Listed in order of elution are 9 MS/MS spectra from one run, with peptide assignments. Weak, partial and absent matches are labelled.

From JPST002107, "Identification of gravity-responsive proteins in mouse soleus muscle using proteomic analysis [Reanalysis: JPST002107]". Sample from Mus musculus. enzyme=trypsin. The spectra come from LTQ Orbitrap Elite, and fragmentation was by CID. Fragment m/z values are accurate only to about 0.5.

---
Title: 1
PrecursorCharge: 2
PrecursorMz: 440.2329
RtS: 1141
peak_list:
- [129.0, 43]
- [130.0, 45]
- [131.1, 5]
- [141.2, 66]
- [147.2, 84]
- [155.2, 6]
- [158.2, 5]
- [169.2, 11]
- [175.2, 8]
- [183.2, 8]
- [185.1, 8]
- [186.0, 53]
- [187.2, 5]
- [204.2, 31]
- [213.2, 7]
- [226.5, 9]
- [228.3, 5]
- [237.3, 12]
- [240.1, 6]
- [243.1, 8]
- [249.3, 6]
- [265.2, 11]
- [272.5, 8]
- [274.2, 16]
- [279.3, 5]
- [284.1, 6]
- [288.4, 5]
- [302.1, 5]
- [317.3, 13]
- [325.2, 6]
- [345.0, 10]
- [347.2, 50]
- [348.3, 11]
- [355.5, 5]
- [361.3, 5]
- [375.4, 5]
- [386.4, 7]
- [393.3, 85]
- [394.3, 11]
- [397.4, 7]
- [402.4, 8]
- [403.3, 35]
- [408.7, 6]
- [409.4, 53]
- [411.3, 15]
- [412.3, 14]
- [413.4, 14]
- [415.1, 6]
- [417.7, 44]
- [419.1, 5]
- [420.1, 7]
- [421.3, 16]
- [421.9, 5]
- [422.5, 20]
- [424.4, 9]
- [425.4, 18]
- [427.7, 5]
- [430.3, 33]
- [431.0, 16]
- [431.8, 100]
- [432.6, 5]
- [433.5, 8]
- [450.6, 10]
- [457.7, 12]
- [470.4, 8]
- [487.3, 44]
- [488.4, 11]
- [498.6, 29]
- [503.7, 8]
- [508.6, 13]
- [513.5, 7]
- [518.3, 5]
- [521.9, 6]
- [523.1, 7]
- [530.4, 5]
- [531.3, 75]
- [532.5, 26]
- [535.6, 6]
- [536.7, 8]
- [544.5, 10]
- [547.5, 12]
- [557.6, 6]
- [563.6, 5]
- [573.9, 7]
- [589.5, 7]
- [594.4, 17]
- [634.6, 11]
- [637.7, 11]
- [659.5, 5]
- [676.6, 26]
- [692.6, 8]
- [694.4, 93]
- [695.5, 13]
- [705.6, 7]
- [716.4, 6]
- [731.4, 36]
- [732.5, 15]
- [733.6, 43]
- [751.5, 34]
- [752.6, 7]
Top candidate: [Carbamidomethyl]-KGEDFVK
Estimated confidence: 45%
Other candidates: K[Carbamidomethyl]GEDFVK, 40%
Fragment matches for the leading candidate:
mz,ion
147.2,y1
158.2,a1
186.0,b1
243.1,b2
393.3,y3
394.3,y3 iso1
487.3,b4
488.4,b4 iso1
694.4,y6
695.5,y6 iso1
716.4,b6-NH3

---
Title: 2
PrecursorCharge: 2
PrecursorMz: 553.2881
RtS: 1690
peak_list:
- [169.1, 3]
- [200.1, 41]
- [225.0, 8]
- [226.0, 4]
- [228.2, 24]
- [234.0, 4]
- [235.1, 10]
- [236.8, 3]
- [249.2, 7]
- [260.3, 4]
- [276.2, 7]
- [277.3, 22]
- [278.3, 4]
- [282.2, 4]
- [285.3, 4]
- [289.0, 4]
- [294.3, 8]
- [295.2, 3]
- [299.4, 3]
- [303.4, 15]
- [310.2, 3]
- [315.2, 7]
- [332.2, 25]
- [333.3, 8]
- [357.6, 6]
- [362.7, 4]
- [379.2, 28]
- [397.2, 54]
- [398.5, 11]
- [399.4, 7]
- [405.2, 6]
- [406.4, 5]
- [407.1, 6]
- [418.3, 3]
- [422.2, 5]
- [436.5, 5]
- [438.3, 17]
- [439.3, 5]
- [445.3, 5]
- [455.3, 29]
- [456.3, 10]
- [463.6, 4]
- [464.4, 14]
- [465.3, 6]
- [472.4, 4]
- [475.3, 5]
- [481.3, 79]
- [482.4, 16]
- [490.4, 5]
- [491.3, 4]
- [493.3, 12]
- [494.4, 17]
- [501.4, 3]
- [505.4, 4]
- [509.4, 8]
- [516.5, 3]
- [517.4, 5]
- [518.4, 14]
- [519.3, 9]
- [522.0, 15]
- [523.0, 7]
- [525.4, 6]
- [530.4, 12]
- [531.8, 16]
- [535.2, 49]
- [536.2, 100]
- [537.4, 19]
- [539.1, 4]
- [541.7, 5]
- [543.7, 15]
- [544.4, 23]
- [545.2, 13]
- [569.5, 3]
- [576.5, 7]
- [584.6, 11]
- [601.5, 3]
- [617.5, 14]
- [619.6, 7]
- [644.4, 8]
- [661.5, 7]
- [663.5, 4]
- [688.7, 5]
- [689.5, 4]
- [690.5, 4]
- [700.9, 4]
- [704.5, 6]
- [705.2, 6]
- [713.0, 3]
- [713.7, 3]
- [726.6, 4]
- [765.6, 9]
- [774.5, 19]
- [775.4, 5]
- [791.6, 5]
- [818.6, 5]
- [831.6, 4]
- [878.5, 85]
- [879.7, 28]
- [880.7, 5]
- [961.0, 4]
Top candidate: [Carbamidomethyl]-AVSSQMIGQK
Estimated confidence: 30%
Fragment matches:
mz,ion
200.1,a2
228.2,b2
332.2,y3
445.3,y4
530.4,b5
544.4,precursor-H2O(2+)
576.5,y5
704.5,y6
774.5,b7
775.4,b7 iso1
878.5,y8
879.7,y8 iso1

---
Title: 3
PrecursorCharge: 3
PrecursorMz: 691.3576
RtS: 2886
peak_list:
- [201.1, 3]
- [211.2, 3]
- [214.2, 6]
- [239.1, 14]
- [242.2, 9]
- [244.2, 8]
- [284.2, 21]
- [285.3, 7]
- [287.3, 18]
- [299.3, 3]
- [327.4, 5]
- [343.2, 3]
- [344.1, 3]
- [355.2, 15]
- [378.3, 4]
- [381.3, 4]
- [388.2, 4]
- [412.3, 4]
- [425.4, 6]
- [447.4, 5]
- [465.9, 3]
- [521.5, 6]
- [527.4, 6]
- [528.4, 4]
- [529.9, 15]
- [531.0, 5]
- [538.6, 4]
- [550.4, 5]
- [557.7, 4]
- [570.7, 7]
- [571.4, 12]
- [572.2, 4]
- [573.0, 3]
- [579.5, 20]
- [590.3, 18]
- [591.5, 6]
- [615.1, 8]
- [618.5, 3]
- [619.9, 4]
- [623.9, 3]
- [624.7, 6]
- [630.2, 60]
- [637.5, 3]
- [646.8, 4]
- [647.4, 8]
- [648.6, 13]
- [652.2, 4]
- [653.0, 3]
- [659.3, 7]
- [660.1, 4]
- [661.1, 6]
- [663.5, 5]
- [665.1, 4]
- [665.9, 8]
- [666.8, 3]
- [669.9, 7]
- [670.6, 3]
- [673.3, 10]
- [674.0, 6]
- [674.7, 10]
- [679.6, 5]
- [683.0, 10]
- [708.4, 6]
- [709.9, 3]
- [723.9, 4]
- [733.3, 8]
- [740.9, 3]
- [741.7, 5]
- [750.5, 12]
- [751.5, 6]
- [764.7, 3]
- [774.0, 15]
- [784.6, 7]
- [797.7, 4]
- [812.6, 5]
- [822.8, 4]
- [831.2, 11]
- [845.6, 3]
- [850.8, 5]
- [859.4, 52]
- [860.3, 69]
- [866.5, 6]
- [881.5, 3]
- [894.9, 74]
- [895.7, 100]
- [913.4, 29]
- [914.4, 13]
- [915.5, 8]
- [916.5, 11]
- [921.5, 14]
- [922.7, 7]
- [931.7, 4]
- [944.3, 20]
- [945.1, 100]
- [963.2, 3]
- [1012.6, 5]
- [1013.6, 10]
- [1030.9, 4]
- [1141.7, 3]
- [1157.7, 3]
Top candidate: AIVAGDQNVEYKGTVWH[Carbamidomethyl]K
Estimated confidence: 65%
Fragment matches:
mz,ion
284.2,b3
355.2,b4
412.3,b5
630.2,y16(3+)
673.3,b13(2+)
831.2,y13(2+)
859.4,y14(2+)
894.9,y15(2+)
944.3,y16(2+)

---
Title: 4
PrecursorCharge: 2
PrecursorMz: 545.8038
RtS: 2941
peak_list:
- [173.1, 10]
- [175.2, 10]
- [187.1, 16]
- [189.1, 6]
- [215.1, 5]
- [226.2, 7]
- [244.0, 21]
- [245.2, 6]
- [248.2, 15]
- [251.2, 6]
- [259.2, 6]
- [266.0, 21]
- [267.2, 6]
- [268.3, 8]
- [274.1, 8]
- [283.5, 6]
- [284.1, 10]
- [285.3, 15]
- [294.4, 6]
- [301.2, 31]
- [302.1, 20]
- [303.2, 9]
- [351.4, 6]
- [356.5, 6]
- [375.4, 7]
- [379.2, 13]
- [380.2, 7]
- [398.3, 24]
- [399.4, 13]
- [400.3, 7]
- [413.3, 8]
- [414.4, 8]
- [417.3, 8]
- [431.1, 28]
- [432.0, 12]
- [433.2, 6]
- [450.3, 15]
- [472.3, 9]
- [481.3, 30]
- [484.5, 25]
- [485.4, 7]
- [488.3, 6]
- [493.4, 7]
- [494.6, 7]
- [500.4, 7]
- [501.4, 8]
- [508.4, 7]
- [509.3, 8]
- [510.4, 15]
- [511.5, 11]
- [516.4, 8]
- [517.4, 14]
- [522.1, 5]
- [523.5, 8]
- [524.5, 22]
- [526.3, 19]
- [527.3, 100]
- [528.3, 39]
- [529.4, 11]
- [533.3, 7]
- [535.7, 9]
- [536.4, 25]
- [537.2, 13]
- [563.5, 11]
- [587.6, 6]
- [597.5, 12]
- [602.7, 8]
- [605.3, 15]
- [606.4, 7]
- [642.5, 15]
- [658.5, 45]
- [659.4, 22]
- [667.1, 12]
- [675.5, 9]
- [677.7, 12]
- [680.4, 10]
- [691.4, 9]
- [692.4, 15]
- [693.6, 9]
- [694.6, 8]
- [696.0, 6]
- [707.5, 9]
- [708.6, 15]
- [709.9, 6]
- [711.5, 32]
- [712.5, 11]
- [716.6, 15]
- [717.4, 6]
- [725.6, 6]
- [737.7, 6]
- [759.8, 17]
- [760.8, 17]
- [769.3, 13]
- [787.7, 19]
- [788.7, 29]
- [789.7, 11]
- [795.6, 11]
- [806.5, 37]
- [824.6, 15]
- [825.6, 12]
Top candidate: [Carbamyl]-LKNELFQR
Estimated confidence: 85%
Fragment matches:
mz,ion
175.2,y1
268.3,b2-NH3
285.3,b2
450.3,y3
510.4,b4-H2O
563.5,y4
692.4,y5
788.7,b6
789.7,b6 iso1
806.5,y6

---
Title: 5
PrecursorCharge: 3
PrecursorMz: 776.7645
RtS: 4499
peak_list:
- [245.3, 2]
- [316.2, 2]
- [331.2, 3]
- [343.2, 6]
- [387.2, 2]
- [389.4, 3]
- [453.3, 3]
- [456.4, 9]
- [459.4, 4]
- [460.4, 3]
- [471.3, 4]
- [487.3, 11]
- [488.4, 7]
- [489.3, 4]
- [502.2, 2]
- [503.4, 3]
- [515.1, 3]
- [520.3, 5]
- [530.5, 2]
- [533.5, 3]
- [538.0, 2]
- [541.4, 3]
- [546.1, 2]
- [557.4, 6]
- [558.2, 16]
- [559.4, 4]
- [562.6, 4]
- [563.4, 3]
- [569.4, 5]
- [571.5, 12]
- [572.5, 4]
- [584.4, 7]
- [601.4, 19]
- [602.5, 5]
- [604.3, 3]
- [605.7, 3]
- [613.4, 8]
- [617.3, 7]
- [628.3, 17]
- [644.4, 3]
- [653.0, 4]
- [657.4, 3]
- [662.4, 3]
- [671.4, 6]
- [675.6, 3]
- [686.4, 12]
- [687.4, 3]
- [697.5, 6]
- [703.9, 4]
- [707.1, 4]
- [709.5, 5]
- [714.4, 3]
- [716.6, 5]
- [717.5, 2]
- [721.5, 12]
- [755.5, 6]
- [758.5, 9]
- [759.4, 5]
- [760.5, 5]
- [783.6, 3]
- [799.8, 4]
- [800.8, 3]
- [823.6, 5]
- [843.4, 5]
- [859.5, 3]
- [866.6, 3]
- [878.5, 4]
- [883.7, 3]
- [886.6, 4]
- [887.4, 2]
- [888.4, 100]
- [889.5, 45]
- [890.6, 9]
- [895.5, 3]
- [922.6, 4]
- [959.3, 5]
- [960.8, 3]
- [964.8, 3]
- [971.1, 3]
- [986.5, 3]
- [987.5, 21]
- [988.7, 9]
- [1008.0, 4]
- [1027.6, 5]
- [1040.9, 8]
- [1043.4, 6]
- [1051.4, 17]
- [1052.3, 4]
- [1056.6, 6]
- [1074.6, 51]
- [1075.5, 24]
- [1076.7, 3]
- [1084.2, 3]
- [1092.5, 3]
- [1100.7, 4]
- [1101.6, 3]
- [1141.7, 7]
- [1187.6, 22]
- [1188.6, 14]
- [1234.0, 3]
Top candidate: KVAGMAKPNMIISVN[Deamidated]GDLVTIR
Estimated confidence: 90%
Fragment matches:
mz,ion
487.3,b5
558.2,b6
559.4,b6 iso1
571.5,b11(2+)
584.4,y5-NH3
601.4,y5
602.5,y5 iso1
628.3,b12(2+)
686.4,b7
687.4,b7 iso1
888.4,y8
889.5,y8 iso1
987.5,y9
988.7,y9 iso1
1051.4,y20(2+)
1074.6,y10
1075.5,y10 iso1
1141.7,b11
1187.6,y11
1188.6,y11 iso1

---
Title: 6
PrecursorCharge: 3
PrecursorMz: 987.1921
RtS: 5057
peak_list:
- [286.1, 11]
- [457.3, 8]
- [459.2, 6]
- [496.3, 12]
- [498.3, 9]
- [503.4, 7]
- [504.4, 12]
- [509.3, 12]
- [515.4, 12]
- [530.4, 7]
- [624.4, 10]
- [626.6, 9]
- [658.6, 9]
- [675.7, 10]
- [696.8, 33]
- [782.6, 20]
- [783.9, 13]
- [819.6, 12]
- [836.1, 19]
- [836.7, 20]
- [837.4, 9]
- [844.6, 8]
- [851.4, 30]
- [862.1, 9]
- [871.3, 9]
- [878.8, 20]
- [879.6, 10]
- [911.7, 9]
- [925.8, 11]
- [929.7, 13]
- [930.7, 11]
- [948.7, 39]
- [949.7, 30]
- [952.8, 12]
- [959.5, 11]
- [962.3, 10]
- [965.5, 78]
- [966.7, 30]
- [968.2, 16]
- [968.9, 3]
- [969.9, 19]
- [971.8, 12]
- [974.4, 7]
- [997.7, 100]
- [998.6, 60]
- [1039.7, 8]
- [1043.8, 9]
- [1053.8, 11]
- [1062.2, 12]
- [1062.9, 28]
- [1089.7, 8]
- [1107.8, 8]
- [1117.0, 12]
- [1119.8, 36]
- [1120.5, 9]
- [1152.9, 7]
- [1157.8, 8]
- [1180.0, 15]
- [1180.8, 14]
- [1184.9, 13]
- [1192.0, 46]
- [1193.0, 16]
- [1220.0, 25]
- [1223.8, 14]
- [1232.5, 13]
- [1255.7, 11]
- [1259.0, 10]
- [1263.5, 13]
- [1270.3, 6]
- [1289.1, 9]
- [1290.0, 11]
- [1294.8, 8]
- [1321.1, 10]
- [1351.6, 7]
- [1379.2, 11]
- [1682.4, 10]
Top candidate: SLFSSAENEPPVPLVGNWRPPQ[Deamidated]PVKGR
Estimated confidence: 35%
Other candidates: SLFSSAEN[Deamidated]EPPVPLVGNWRPPQPVKGR, 30%; SLFSSAENEPPVPLVGN[Deamidated]WRPPQPVKGR, 15%
Fragment matches for the leading candidate:
mz,ion
459.2,y4
498.3,y13(3+)
504.4,b5-H2O
530.4,y14-NH3(3+)
782.6,y7
819.6,b8-NH3
836.7,b8 or y23-H2O(3+)
851.4,y15(2+)
948.7,b9-NH3
965.5,b9
997.7,y18(2+)
1062.9,y19(2+)
1089.7,b20(2+)
1119.8,y20(2+)
1220.0,y22(2+)
1263.5,y23(2+)

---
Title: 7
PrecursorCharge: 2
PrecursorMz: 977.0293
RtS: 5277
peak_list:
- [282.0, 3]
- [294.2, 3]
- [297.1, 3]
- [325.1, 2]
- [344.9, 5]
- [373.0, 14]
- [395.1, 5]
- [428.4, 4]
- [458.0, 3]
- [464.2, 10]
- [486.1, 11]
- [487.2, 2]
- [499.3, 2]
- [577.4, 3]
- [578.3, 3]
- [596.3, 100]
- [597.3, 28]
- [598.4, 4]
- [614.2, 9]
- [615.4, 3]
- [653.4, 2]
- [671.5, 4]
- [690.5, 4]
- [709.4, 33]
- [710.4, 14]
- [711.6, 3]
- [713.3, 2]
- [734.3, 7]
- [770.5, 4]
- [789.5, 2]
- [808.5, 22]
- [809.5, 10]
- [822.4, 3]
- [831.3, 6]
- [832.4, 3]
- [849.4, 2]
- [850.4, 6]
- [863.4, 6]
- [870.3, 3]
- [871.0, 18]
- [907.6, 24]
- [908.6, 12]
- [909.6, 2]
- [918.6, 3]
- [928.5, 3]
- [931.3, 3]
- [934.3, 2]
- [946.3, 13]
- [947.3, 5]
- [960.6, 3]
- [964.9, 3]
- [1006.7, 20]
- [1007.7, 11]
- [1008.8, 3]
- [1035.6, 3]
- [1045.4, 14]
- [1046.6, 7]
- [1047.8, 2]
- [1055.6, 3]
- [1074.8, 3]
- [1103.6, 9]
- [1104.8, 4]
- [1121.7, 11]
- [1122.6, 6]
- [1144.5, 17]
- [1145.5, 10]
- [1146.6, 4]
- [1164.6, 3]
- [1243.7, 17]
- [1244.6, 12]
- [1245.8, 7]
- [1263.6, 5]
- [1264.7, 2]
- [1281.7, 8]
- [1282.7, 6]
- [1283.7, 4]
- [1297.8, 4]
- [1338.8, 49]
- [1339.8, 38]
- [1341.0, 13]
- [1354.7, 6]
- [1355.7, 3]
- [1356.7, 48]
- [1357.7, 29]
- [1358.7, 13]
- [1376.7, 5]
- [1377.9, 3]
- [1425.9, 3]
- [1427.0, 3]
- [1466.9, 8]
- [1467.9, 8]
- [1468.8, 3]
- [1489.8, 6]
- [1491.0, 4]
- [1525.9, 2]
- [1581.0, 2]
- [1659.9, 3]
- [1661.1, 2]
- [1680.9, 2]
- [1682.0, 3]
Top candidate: VEADLAGH[Carbamidomethyl]GQEVLIGLFK
Estimated confidence: 40%
Fragment matches:
mz,ion
282.0,b3-H2O
294.2,y2
464.2,y4
577.4,y5
690.5,y6
789.5,y7
822.4,a8
850.4,b8
907.6,b9
908.6,b9 iso1
918.6,y8
1035.6,b10
1103.6,y10
1104.8,y10 iso1
1164.6,b11
1263.6,b12
1264.7,b12 iso1
1297.8,y11
1354.7,y12
1355.7,y12 iso1
1376.7,b13
1377.9,b13 iso1
1425.9,y13
1427.0,y13 iso1
1489.8,b14
1491.0,b14 iso1
1659.9,b16

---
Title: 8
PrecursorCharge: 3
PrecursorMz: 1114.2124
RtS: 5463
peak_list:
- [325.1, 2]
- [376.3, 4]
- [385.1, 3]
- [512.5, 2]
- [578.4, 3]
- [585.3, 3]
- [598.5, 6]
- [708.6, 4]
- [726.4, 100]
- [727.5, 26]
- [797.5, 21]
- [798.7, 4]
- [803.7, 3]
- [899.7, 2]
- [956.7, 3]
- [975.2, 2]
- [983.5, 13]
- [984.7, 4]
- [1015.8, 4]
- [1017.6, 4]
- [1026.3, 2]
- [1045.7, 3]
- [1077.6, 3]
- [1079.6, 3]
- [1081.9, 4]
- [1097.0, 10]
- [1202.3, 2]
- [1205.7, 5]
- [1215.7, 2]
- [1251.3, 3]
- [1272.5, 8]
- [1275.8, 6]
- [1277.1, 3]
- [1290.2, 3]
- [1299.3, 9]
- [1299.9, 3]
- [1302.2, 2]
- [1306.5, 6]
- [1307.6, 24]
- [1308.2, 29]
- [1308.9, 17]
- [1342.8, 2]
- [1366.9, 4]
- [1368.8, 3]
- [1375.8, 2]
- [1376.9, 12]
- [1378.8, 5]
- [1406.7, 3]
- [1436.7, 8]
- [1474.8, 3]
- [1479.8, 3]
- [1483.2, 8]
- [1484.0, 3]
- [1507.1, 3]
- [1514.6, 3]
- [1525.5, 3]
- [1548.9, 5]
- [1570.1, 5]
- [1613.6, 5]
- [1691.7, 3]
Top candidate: MIM[Oxidation]TN[Deamidated]PIATGKDPTFDTITYEWAPPGVTQK
Estimated confidence: 60%
Other candidates: M[Oxidation]IMTN[Deamidated]PIATGKDPTFDTITYEWAPPGVTQK, 10%; MIMTN[Deamidated]P[Oxidation]IATGKDPTFDTITYEWAPPGVTQK, 5%
Fragment matches for the leading candidate:
mz,ion
376.3,y3
726.4,y7
727.5,y7 iso1
797.5,y8
983.5,y9
984.7,y9 iso1
1026.3,y18(2+)
1272.5,b22(2+)
1275.8,y11
1299.3,b23-H2O(2+)
1308.2,b23(2+)
1376.9,y12
1483.2,b27(2+)
1548.9,y28(2+)

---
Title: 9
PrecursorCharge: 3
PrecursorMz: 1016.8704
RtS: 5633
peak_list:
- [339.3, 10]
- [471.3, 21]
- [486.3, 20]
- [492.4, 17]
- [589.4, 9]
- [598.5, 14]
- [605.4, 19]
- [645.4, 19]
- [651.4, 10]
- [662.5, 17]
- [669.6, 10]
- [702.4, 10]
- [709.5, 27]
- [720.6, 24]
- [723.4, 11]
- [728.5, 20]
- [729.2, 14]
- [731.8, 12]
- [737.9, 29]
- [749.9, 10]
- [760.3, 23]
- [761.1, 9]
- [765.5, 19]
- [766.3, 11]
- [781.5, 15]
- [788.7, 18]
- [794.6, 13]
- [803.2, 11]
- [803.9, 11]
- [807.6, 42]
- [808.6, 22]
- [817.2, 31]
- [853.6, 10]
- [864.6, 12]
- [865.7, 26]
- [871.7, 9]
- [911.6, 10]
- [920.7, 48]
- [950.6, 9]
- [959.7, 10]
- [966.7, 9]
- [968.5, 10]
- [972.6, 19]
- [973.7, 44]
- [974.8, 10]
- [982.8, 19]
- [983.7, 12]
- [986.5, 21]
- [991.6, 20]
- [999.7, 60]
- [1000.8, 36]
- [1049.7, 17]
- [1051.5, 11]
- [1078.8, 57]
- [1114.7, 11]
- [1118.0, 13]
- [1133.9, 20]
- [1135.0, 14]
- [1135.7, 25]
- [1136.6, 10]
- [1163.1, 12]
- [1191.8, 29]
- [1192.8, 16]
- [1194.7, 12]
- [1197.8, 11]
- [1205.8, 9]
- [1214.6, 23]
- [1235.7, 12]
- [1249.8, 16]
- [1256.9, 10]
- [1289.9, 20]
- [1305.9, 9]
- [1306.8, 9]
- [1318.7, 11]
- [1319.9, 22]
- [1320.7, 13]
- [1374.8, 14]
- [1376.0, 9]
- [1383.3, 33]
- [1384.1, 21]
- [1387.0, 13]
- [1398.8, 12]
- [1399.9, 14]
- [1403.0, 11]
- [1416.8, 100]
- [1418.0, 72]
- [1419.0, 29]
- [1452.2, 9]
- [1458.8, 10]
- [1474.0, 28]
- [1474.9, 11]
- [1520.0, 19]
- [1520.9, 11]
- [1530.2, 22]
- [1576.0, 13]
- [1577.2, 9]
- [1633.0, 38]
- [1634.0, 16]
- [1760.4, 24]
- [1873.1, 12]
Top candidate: KVADALANAAGH[Carbamidomethyl]LDDLPGALSALSDLHAHK
Estimated confidence: 30%
Other candidates: [Carbamidomethyl]-KVADALANAAGHLDDLPGALSALSDLHAHK, 20%; K[Carbamidomethyl]VADALANAAGHLDDLPGALSALSDLHAHK, 10%
Fragment matches for the leading candidate:
mz,ion
492.4,y4
598.5,b6
605.4,y5
669.6,b7
720.6,y6
765.5,y15(2+) or b8-H2O
807.6,y7
808.6,y7 iso1
817.2,b16(2+)
865.7,b17(2+)
920.7,y8
982.8,b11
983.7,b11 iso1
991.6,y9
1078.8,y10
1133.9,y22(2+)
1191.8,y11
1192.8,y11 iso1
1289.9,b13
1318.7,y26(2+)
1319.9,y13
1320.7,y13 iso1
1383.3,b28(2+)
1399.9,y14-NH3
1416.8,y14
1452.2,b29(2+) or y29-H2O(2+)
1520.0,b15
1520.9,b15 iso1
1633.0,b16
1634.0,b16 iso1
1873.1,y18